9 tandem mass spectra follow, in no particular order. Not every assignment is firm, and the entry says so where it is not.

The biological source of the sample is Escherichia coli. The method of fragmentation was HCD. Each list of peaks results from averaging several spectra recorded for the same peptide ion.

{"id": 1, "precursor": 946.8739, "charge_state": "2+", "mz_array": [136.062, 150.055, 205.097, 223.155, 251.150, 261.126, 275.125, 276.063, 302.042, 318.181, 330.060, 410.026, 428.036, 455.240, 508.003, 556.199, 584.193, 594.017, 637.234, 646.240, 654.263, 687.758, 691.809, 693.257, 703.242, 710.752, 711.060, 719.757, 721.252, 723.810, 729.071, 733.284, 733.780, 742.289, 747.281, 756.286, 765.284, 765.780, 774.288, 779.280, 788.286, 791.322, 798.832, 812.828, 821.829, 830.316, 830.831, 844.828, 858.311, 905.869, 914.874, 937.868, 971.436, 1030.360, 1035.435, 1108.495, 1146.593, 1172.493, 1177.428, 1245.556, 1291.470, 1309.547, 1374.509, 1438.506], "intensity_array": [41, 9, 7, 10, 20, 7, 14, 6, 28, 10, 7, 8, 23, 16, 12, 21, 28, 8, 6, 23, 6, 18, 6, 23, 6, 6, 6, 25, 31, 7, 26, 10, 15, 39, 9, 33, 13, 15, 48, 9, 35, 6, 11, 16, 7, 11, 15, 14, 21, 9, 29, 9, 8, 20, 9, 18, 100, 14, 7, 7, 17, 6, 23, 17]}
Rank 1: SDEDHHHGDFNM[+15.9949]HLW [0.99]
Backbone bonds with an ion: 10 of 14
Matched peaks: 205.097 y1, 318.181 y2, 455.240 y3, 556.199 a5, 584.193 b5, 637.234 b11-H2O^2+, 646.240 b11^2+, 691.809 y11-CH4SO^2+, 693.257 a6, 703.242 b6-H2O, 710.752 b12-H2O^2+, 719.757 b12^2+, 721.252 b6, 723.810 y11^2+, 779.280 b13-H2O^2+, 788.286 b13^2+, 830.316 a7, 844.828 b14^2+, 858.311 b7, 914.874 precursor-CH4SO^2+, 937.868 precursor-H2O^2+, 971.436 y8-CH4SO, 1030.360 b9, 1035.435 y8, 1108.495 y9-CH4SO, 1172.493 y9, 1177.428 b10, 1245.556 y10-CH4SO, 1291.470 b11, 1309.547 y10, 1374.509 b12-CH4SO, 1438.506 b12

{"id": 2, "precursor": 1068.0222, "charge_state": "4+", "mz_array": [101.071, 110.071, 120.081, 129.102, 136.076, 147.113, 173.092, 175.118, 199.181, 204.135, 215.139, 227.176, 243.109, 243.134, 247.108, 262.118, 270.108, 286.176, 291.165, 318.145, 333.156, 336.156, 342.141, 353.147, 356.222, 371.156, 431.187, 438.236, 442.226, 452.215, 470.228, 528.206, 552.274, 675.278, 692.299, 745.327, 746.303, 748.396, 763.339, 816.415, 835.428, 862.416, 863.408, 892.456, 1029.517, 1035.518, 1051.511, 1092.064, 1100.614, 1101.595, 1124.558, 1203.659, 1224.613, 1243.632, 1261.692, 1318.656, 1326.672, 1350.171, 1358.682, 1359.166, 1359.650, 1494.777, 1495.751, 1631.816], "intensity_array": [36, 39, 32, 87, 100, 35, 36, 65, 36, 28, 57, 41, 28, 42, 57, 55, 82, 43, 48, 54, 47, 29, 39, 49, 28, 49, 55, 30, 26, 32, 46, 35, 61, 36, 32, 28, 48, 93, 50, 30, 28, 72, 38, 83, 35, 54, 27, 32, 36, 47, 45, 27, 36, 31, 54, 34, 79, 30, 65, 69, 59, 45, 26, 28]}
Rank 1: SGSQANFAVYTALLEPGDTVLGM[+15.9949]N[+0.9840]LAHGGHLTHGSPVNFSGK [0.90]
Backbone bonds with an ion: 19 of 41
Matched peaks: 101.071 immonium Q, 110.071 immonium H, 120.081 immonium F, 129.102 y1-H2O, 136.076 immonium Y, 147.113 y1, 173.092 internal TA, 199.181 internal LL-CO, 204.135 y2, 215.139 internal LT, 227.176 internal LL, 243.134 internal LE, 262.118 internal NF, 270.108 internal PGD, 286.176 internal TAL, 291.165 y3, 318.145 internal LGM[+15.9949], 333.156 internal ANF, 336.156 internal YTA, 342.141 b4-H2O, 356.222 internal LLE, 371.156 internal PGDT, 431.187 b5, 438.236 y4, 470.228 internal PGDTV, 528.206 b6-NH3, 552.274 y5, 675.278 b7-NH3, 692.299 b7, 745.327 b8-H2O, 746.303 b8-NH3, 748.396 y7, 763.339 b8, 816.415 y16^2+, 835.428 y8, 862.416 b9, 863.408 b9 iso1, 892.456 y9, 1029.517 y10, 1124.558 y22^2+, 1224.613 y24^2+, 1243.632 y12, 1350.171 y27-H2O^2+, 1359.166 y27^2+, 1359.650 y27^2+ iso1, 1494.777 y15, 1631.816 y16

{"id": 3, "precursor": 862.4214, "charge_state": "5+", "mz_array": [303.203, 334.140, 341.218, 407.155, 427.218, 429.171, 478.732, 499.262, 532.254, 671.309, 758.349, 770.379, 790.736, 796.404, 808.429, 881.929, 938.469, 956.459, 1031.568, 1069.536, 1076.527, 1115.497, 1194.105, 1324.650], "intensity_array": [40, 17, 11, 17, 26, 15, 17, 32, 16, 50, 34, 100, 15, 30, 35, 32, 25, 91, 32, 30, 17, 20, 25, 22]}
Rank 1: RLGGN[+0.9840]GDVWLNANEYPTAVEFQLTQQTLNRYPEC[+57.0215]QPK [0.90]
Backbone bonds with an ion: 10 of 36
Matched peaks: 407.155 internal NEY, 429.171 internal NANE, 478.732 b9^2+, 499.262 b5, 532.254 y4, 671.309 b7, 758.349 y6, 770.379 b8, 881.929 y14^2+, 938.469 y15^2+, 956.459 b9, 1069.536 b10, 1324.650 y22^2+

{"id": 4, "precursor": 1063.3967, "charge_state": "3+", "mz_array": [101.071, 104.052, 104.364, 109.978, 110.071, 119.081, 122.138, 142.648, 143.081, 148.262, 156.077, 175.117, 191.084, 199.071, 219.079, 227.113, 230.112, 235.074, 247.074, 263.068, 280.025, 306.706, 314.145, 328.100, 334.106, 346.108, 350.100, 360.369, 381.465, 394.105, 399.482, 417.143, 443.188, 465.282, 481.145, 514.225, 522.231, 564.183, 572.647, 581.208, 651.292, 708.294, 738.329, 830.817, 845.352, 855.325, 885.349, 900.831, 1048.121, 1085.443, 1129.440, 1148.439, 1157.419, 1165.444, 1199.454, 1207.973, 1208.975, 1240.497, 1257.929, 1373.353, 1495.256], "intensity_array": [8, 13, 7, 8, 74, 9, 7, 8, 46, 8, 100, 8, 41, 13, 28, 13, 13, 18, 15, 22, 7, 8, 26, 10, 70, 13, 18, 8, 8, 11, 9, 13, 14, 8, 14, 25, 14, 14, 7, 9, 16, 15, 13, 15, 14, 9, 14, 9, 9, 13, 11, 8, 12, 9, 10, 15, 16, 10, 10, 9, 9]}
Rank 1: SMDM[+15.9949]TQPEGEHSAHEGMEGMDM[+15.9949]SHAESAH [0.35]; else SM[+15.9949]DMTQPEGEHSAHEGMEGMDM[+15.9949]SHAESAH [0.35]
The fragments leave the site open.
Matched peaks under the best match: 101.071 immonium Q, 104.052 immonium M, 110.071 immonium H, 156.077 y1, 191.084 a2, 219.079 b2, 227.113 y2, 230.112 internal TQ, 235.074 internal M[+15.9949]S, 247.074 internal MD, 263.068 internal DM[+15.9949], 314.145 y3, 334.106 b3, 350.100 internal DM[+15.9949]S, 394.105 internal MDM[+15.9949], 417.143 b4-CH4SO, 443.188 y4, 481.145 b4, 514.225 y5, 564.183 b5-H2O, 885.349 y8

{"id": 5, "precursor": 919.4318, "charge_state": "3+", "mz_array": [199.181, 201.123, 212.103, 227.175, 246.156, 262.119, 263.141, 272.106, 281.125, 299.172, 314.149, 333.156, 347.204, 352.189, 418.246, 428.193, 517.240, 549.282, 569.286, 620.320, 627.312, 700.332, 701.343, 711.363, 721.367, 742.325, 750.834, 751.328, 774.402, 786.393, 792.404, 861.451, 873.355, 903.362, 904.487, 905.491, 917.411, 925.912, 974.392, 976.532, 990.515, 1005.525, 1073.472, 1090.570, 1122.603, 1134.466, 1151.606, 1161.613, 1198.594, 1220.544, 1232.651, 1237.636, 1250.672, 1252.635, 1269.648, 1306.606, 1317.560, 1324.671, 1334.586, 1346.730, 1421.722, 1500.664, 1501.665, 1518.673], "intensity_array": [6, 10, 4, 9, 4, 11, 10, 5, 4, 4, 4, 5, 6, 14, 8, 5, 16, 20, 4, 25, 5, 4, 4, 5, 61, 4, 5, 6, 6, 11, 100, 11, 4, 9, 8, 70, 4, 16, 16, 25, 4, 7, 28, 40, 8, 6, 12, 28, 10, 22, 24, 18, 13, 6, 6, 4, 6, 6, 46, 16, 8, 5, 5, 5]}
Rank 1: SLDDGFMHAVFN[+0.9840]PSFNALATAMATAR [0.99]
Backbone bonds with an ion: 17 of 25
Matched peaks: 201.123 b2, 246.156 y2, 262.119 internal FN, 299.172 internal NAL, 333.156 internal FNA, 347.204 y3, 418.246 y4, 517.240 internal PSFNA, 549.282 y5, 620.320 y6, 711.363 y14^2+, 721.367 y7, 751.328 b14-H2O^2+, 792.404 y8, 903.362 b8, 905.491 y9, 976.532 y10, 1073.472 b10, 1090.570 y11, 1220.544 b11, 1237.636 y12, 1317.560 b12-H2O, 1324.671 y13, 1421.722 y14

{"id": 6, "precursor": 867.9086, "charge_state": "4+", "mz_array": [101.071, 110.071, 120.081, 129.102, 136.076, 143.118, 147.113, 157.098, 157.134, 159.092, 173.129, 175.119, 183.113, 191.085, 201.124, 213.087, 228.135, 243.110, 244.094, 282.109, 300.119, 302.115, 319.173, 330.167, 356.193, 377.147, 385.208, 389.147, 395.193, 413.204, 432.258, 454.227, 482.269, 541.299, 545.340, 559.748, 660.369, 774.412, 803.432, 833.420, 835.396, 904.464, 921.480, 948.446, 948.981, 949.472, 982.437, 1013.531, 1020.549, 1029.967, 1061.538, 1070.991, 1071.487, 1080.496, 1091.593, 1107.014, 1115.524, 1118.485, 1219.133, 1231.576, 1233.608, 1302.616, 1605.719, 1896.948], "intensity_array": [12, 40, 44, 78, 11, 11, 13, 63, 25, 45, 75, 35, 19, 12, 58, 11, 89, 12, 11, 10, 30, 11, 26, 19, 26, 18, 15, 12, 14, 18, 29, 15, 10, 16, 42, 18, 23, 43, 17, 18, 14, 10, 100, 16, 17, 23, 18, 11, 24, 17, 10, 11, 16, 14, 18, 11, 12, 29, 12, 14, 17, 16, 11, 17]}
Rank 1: SLEAN[+0.9840]N[+0.9840]GHDGTWIAHPGLADTAM[+15.9949]AVFNDILGSR [0.90]
Backbone bonds with an ion: 13 of 32
Matched peaks: 110.071 immonium H, 120.081 immonium F, 159.092 immonium W, 173.129 a2, 175.119 y1, 183.113 b2-H2O, 201.124 b2, 319.173 y3, 330.167 b3, 377.147 internal FND, 432.258 y4, 454.227 internal PGLAD, 545.340 y5, 660.369 y6, 774.412 y7, 921.480 y8, 1020.549 y9, 1029.967 b20^2+, 1071.487 b21-H2O^2+, 1080.496 b21^2+, 1091.593 y10

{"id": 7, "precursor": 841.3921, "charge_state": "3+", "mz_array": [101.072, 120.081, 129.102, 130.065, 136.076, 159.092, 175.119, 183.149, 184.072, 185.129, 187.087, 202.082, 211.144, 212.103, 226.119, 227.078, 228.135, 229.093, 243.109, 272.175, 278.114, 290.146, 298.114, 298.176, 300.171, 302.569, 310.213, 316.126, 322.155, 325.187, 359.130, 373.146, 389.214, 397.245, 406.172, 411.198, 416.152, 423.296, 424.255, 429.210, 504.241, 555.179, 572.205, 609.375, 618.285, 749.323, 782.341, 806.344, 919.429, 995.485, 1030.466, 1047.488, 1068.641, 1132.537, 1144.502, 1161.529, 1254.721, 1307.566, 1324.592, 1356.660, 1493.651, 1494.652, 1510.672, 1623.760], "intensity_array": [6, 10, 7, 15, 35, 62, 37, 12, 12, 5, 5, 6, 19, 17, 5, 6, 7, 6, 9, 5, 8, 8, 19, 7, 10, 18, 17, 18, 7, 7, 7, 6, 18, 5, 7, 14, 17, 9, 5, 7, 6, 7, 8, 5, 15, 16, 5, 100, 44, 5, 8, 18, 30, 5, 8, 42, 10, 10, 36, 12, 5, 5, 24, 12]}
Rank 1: [+42.0106]-SNN[+0.9840]GSSPLVLWYNQLGMNDVDR [0.75]; else [+42.0106]-SN[+0.9840]NGSSPLVLWYNQLGMNDVDR [0.25]
The fragments leave the site open.
Matched peaks under the best match: 101.072 immonium Q, 136.076 immonium Y, 159.092 immonium W, 175.119 y1, 183.149 internal PL-CO, 211.144 internal PL, 243.109 internal NQ, 272.175 internal LW-CO, 278.114 internal YN, 290.146 y2, 298.176 internal SPL, 300.171 internal LW, 310.213 internal PLV, 389.214 y3, 397.245 internal SPLV, 406.172 internal YNQ, 423.296 internal PLVL, 504.241 y4, 609.375 internal PLVLW, 618.285 y5, 749.323 y6, 806.344 y7, 919.429 y8, 1030.466 y9-NH3, 1047.488 y9, 1144.502 y10-NH3, 1161.529 y10, 1307.566 y11-NH3, 1324.592 y11, 1493.651 y12-NH3, 1494.652 y12-NH3 iso1, 1510.672 y12, 1623.760 y13

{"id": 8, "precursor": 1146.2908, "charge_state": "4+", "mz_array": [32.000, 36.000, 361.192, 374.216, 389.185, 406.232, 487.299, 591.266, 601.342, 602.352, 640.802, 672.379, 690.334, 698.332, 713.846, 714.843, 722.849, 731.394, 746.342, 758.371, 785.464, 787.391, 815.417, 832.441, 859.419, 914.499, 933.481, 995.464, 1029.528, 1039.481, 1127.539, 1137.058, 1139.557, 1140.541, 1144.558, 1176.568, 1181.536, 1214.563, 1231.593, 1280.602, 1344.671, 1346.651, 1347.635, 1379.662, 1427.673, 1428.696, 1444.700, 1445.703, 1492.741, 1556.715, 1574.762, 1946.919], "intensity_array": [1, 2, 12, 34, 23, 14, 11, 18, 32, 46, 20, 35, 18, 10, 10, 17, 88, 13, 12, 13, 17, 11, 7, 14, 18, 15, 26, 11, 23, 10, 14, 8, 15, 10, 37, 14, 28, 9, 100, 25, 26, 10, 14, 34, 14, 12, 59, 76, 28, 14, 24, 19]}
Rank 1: SAMVLEDLIGQFLYGSKGDDN[+0.9840]KN[+0.9840]SGDAPAAAPGNNETTEPVGTTK [0.90]
Backbone bonds with an ion: 14 of 44
Matched peaks: 361.192 a4, 389.185 b4, 406.232 y4, 487.299 y5-H2O, 602.352 y6, 713.846 y14-H2O^2+, 722.849 y14^2+, 731.394 y7, 746.342 b7, 758.371 y15^2+, 815.417 y8-NH3, 832.441 y8, 859.419 b8, 933.481 y9, 1029.528 b10, 1139.557 b11-H2O, 1140.541 b11-NH3, 1176.568 y11, 1347.635 y13, 1427.673 y14-NH3, 1428.696 y14-NH3 iso1, 1444.700 y14, 1445.703 b43^3+

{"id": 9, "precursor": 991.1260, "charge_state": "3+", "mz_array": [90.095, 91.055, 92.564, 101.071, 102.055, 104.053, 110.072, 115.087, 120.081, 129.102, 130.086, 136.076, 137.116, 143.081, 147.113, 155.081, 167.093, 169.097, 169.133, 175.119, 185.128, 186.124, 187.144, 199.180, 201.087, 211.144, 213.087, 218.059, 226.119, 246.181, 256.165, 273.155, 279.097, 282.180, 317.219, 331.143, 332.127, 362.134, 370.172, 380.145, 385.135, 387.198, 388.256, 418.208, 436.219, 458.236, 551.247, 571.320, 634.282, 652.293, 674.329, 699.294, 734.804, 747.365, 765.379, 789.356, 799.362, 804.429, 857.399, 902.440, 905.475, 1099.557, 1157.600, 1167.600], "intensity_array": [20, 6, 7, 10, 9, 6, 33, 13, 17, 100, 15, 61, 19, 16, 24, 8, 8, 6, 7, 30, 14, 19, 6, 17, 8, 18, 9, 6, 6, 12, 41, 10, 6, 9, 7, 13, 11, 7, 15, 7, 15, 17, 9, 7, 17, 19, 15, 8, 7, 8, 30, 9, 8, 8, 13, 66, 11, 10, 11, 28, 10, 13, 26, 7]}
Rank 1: SGKYDTIICNYPN[+0.9840]GDMVGHTGVMEAAVK [0.85]
Backbone bonds with an ion: 13 of 27
Matched peaks: 102.055 immonium E, 104.053 immonium M, 110.072 immonium H, 129.102 y1-H2O, 130.086 y1-NH3, 136.076 immonium Y, 147.113 y1, 246.181 y2, 273.155 b3, 317.219 y3, 331.143 internal ICN, 332.127 internal MEA, 362.134 internal YDT-H2O, 380.145 internal YDT, 385.135 internal PN[+0.9840]GD, 388.256 y4, 418.208 b4-H2O, 436.219 b4, 551.247 b5, 634.282 b6-H2O, 652.293 b6, 747.365 b7-H2O, 765.379 b7, 804.429 y8, 857.399 y17^2+, 905.475 y9, 1099.557 y11